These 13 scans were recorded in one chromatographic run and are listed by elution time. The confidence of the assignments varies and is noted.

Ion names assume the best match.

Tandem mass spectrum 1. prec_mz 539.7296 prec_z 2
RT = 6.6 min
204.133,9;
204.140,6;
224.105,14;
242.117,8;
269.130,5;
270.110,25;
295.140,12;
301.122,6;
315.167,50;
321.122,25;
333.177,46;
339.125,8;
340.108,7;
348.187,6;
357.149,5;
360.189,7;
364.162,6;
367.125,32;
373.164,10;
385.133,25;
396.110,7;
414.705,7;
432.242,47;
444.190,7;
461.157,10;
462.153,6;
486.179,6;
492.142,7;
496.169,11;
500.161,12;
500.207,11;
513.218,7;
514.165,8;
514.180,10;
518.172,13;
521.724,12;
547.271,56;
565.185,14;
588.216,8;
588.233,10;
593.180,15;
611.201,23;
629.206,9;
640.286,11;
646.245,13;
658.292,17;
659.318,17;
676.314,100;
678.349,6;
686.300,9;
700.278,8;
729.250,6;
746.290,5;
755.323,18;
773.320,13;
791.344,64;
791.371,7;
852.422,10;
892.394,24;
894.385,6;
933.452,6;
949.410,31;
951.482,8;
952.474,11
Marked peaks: {"y2 +GK": 204.133, "y3 +E": 333.177, "y4 +V": 432.242, "y5 +D": 547.271, "y6 +T(+27.99)": 676.314, "y7 +D": 791.344, "y8 +T": 892.394, "y9 +G": 949.410, "b7": 746.290, "y3-H2O": 315.167, "y6-H2O": 658.292, "y7-H2O": 773.320, "b3-H2O": 270.110, "b4-H2O": 385.133, "b5-H2O": 514.180, "b6-H2O": 629.206}
First choice: EGTDT(+27.99)DVEGK
Confidence in the match: 90%
Competing matches: none
Mods: formylation on T5

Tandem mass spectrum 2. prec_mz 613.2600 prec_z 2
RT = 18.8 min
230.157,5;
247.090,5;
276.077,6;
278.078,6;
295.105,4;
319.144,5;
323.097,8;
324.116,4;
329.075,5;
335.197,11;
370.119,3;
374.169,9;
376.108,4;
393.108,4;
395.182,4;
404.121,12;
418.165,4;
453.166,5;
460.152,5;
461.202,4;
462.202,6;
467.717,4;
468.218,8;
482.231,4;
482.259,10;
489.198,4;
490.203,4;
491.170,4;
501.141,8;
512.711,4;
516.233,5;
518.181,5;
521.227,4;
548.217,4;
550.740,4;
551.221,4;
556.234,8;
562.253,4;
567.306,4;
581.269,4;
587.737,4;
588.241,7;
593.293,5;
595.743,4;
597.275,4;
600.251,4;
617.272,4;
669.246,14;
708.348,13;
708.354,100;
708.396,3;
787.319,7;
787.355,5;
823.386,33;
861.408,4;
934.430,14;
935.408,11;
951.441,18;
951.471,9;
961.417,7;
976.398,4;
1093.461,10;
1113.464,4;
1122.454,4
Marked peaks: {"y3 +STK": 335.197, "y4 +F": 482.259, "y6 +PQ(+0.98)": 708.354, "y7 +D": 823.386, "y8 +Q": 951.441, "y9 2+ +C(+57.02)": 556.234, "y5-H2O": 593.293, "y8-NH3": 934.430, "y8-NH3 2+": 467.717, "y9-H2O": 1093.461, "b4-NH3": 501.141, "a2": 247.090, "int. PQ(+0.98)F": 374.169, "int. C(+57.02)QD": 404.121, "int. PQ(+0.98)FS": 461.202, "int. DPQ(+0.98)F": 489.198, "int. PQ(+0.98)FST": 562.253}
First choice: NC(+57.02)QDPQ(+0.98)FSTK
Confidence in the match: 95%
Competing matches: none
Mods: carbamidomethylation on C2 and deamidation on Q6

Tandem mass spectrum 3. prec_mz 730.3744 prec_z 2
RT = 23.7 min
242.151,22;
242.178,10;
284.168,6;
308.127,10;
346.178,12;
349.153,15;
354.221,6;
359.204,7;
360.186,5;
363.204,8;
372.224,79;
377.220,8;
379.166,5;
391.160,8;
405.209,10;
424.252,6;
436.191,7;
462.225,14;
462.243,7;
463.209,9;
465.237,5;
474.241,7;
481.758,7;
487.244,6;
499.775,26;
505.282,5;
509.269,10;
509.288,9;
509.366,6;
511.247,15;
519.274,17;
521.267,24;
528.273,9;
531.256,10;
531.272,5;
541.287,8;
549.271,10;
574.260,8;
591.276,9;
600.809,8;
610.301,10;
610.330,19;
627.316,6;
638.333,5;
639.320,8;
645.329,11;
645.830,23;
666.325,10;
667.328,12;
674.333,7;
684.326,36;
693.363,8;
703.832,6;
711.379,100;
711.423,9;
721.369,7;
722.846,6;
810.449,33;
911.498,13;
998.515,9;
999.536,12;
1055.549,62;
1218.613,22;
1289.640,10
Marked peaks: {"y4": 372.224, "y5 +H": 509.288, "y6 +T": 610.330, "y7 +T": 711.379, "y8 +V": 810.449, "y9 +T": 911.498, "y10 +S": 998.515, "y10 2+": 499.775, "y11 +G": 1055.549, "y11 2+": 528.273, "y12 +Y": 1218.613, "y13 +A": 1289.640, "y13 2+": 645.329, "b3 +GIA": 242.151, "b4 +Y": 405.209, "b5 +G": 462.243, "b6 +S": 549.271, "y7-H2O": 693.363, "y11-H2O 2+": 519.274, "y12-H2O 2+": 600.809, "b6-H2O": 531.256, "a4": 377.220, "precursor-H2O 2+": 721.369, "int. YGS": 308.127}
First choice: GIAYGSTVTTHPGAK
Confidence in the match: 99%
Competing matches: none
Mods: none

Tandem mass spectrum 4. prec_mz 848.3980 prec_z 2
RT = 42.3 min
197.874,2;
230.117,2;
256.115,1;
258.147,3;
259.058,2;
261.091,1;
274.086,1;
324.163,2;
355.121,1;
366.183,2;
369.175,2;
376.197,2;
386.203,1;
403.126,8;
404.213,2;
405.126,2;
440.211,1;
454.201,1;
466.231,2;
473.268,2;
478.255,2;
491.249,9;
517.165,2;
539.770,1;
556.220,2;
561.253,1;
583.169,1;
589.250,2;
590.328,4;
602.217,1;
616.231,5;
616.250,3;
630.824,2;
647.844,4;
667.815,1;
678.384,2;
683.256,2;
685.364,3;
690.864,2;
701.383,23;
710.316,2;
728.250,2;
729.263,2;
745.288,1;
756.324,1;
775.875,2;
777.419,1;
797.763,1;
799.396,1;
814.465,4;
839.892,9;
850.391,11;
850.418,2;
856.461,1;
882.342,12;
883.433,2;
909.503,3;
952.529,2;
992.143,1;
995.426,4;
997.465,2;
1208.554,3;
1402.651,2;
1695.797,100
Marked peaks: {"y3 +QEK": 404.213, "y7": 814.465, "y10 2+ +VEH": 590.328, "b2 +(+27.99)-NM": 274.086, "b3 +E": 403.126, "b4 +N": 517.165, "b5 +V": 616.231, "b6 +E": 745.288, "b7 +H": 882.342, "y2-H2O": 258.147, "y3-H2O": 386.203, "b6-NH3": 728.250, "b12-H2O": 1402.651, "precursor-NH3 2+": 839.892, "precursor": 1695.797}
First choice: (+27.99)-NMENVEHVPLTQEK
Confidence in the match: 90%
Competing matches: none
Mods: formylation on the N-terminus

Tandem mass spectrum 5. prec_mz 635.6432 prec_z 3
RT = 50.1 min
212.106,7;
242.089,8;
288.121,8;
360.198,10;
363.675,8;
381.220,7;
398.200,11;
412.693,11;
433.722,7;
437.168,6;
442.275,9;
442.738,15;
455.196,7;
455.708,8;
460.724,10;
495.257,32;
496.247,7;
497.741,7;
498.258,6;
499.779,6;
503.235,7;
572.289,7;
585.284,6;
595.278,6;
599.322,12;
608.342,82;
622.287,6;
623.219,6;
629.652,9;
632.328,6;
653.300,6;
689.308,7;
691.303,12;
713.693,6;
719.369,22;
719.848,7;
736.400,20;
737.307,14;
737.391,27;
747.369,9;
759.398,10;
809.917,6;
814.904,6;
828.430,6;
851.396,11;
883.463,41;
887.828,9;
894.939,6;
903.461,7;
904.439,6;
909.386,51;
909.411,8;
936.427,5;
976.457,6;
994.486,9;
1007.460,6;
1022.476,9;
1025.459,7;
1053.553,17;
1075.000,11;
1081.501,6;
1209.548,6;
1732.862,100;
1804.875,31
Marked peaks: no ion series assigned
First choice: unknown

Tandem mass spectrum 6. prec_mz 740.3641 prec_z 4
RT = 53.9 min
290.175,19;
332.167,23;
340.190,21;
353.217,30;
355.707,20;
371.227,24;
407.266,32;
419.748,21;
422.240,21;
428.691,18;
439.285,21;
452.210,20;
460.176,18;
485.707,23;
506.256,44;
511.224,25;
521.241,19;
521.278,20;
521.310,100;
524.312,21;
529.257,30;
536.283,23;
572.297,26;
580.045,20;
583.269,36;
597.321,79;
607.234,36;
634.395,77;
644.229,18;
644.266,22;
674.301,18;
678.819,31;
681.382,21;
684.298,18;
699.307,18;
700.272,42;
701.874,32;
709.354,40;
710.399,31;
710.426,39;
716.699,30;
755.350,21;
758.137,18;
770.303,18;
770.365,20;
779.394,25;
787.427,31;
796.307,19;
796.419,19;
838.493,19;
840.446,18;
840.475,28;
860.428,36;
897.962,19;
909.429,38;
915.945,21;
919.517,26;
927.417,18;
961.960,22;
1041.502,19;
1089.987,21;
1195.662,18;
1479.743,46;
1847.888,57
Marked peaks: {"y3 +FLK": 407.266, "y4 +N": 521.310, "y5 +I": 634.395, "y8 +N(+0.98)GL": 919.517, "y16 2+": 860.428, "y17 +Q": 1847.888, "b3 +KIE": 371.227, "b5 +PE": 597.321, "b6 +L": 710.399, "b6 2+": 355.707, "y17-NH3 2+": 915.945, "b3-H2O": 353.217, "int. PELQD": 583.269}
First choice: KIEPELQDSAQVSSHDSSTN(+0.98)GLINFLK
Confidence in the match: 85%
Competing matches: other, probability 15%
Mods: deamidation on N20

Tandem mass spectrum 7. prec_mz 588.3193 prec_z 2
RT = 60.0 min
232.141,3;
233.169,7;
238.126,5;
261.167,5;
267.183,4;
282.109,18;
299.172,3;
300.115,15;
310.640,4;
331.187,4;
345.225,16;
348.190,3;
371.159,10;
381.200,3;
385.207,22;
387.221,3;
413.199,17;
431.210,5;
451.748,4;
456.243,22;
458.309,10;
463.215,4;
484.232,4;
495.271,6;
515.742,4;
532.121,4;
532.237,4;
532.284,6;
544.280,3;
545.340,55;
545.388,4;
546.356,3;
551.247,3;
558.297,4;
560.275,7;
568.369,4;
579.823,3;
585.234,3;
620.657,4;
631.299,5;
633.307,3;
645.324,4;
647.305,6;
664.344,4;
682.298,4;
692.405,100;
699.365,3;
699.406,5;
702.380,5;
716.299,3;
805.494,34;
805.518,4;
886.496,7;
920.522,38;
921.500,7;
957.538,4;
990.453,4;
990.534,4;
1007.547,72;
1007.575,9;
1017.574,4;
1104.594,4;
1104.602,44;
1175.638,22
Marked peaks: no ion series assigned
First choice: none found

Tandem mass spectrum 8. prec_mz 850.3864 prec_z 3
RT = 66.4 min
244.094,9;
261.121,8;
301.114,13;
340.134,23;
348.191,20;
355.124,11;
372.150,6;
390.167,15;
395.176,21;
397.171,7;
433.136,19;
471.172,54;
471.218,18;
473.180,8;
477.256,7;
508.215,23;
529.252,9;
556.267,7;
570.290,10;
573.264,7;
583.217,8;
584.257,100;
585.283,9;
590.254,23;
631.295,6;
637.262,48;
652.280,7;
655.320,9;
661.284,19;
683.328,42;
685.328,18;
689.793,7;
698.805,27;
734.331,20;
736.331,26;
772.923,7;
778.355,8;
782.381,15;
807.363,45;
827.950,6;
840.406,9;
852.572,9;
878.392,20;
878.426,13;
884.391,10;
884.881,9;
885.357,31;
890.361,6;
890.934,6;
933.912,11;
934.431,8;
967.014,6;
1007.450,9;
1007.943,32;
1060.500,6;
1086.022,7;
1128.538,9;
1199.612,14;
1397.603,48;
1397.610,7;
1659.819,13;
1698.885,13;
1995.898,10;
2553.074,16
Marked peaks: {"y3 +NSK": 348.191, "y4 +C(+57.02)": 508.215, "y5 +E": 637.262, "y6 +V": 736.331, "y7 +A": 807.363, "y8 +A": 878.392, "y9 +E": 1007.450, "y12 2+ +PYE": 698.805, "y13 2+ +A": 734.331, "y16 2+ +GDQ": 884.391, "y17 2+ +V": 933.912, "b3 +C(+39.99)PV": 340.134, "b4 +M": 471.172, "b5 +L": 584.257, "b6 +V": 683.328, "b7 +V": 782.381, "y7-H2O 2+": 395.176, "y12-H2O 2+": 689.793, "int. DQ": 244.094, "int. PY": 261.121, "int. GDQ": 301.114, "int. GDQA": 372.150, "int. PYE": 390.167, "int. PYEEAA": 661.284}
First choice: C(+39.99)PVMLVVGDQAPYEEAAVEC(+57.02)NSK
Confidence in the match: 70%
Competing matches: other, probability 30%

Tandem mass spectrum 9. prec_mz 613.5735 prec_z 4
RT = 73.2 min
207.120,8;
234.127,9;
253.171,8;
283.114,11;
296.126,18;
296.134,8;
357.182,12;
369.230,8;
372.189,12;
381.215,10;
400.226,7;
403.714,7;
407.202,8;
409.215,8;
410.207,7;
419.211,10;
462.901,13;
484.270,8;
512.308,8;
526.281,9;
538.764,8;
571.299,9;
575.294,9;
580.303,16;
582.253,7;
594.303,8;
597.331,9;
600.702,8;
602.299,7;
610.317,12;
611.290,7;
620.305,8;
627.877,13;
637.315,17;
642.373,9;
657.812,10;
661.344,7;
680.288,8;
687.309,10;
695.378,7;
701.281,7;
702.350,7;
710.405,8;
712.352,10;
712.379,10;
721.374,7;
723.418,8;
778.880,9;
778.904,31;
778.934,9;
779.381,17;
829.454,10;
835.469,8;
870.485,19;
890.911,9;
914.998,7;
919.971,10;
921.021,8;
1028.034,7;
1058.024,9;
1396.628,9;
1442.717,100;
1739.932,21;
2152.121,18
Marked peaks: no ion series assigned
First choice: no reliable match

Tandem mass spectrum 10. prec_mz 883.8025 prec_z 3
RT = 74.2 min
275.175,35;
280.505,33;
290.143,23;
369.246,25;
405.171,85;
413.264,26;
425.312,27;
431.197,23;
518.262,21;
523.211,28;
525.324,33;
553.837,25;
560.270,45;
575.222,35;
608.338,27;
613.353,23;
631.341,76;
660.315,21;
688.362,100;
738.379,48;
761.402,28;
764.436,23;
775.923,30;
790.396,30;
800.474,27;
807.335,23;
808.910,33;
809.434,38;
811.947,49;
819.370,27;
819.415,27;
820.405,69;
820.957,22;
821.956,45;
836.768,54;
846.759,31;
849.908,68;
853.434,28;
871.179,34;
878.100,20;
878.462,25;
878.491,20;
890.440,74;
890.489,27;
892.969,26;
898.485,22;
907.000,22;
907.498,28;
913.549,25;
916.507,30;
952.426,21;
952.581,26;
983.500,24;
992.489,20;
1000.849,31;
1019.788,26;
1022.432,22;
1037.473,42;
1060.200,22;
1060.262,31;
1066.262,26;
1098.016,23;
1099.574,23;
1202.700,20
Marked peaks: {"y2 +DR": 290.143, "y3 +D": 405.171, "y4 +L": 518.262, "y5 +L": 631.341, "y6 +G": 688.362, "y7 +M": 819.415, "y8 +A": 890.440, "b12-NH3": 1202.700, "b15-H2O 2+": 820.957, "b17-H2O 2+": 907.000, "int. PGIYE": 560.270, "b17-H2O 2+ isotope": 907.498}
First choice: TALSRPVNLPGIYEFTAMGLLDDR
Confidence in the match: 85%
Competing matches: other, probability 15%
Mods: none

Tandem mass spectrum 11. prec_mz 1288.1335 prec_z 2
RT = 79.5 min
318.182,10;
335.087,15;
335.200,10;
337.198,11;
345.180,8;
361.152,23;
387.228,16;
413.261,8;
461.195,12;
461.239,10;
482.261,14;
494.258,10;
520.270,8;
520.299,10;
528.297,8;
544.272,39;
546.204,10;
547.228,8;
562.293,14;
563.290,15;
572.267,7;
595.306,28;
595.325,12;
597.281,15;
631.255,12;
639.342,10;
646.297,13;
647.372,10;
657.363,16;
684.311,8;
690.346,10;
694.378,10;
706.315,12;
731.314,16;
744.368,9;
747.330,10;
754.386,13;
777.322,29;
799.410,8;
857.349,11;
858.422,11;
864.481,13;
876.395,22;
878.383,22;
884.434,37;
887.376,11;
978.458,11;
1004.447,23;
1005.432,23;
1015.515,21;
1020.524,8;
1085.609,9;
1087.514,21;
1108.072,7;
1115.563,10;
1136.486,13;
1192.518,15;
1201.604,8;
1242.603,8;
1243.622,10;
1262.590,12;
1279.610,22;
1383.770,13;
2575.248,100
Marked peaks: {"y4": 494.258, "y5 +T": 595.306, "y6 +V": 694.378, "y8 +LG": 864.481, "y11 2+ +DPI": 595.325, "y13 +PP": 1383.770, "y20 2+": 1108.072, "b3 +SSW": 361.152, "b4 +W": 547.228, "b6 +TE": 777.322, "b7 +V": 876.395, "b8 +Q": 1004.447, "b10 +MG": 1192.518, "precursor-NH3 2+": 1279.610, "precursor": 2575.248}
First choice: SSWWTEVQMGPPDPILGVTEAFK
Confidence in the match: 99%
Competing matches: none
Mods: none

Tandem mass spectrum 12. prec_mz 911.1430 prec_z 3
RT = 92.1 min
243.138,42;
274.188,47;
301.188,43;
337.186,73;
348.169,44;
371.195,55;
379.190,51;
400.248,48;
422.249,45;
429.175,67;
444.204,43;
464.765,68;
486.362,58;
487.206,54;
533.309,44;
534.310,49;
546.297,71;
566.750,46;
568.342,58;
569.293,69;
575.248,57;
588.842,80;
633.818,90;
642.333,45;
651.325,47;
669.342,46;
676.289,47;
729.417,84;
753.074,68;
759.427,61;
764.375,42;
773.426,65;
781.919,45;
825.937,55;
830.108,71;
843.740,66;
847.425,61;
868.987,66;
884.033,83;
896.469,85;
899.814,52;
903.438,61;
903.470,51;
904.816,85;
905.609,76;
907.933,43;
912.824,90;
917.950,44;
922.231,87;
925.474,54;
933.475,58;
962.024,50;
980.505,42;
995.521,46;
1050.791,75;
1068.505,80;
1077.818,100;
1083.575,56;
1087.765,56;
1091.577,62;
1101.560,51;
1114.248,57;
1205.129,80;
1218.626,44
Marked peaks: no ion series assigned
First choice: unidentified

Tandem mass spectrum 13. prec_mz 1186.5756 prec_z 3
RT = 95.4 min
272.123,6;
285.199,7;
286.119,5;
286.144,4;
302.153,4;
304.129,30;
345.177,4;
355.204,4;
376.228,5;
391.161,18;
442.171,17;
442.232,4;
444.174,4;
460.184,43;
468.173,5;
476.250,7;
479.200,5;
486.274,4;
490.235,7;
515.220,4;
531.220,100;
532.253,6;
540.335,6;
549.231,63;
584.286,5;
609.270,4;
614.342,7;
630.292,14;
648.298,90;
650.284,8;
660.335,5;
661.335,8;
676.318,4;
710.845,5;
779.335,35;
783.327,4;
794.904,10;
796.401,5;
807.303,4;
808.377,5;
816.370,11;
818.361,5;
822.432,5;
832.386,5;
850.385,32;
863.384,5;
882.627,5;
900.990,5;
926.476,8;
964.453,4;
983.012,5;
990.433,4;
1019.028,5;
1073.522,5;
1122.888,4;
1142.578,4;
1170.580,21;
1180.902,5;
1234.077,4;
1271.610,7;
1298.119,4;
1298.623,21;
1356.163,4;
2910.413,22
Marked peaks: {"y3 +HAK": 355.204, "y8": 926.476, "y10 +DT": 1142.578, "y11 +E": 1271.610, "y14 2+ +GLF": 794.904, "y22 2+": 1234.077, "y23 2+ +Q": 1298.119, "y26 +MAL": 2910.413, "b2 +(+27.99)-FQ": 304.129, "b3 +S": 391.161, "b5 +SA": 549.231, "b6 +V": 648.298, "b7 +M": 779.335, "b8 +A": 850.385, "b2-H2O": 286.119, "b4-H2O": 460.184, "b5-H2O": 531.220, "b6-H2O": 630.292, "b10-H2O": 1073.522, "precursor-NH3 3+": 1180.902, "int. AVM": 302.153, "int. SSAV": 345.177, "int. ALQE": 442.232}
First choice: (+27.99)-FQSSAVMALQESSEAYLVGLFEDTNLC(+57.02)AIHAK
Confidence in the match: 40%
Competing matches: other, probability 60%

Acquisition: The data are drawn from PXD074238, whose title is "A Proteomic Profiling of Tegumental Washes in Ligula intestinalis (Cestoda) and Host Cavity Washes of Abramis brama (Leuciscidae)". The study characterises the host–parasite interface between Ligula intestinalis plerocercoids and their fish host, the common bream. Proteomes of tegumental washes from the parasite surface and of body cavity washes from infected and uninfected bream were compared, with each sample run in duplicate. Experimental condition: extract: PBS wash with protease inhibitors. The protease here was trypsin. The mass spectrometer used for acquisition was timsTOF Pro.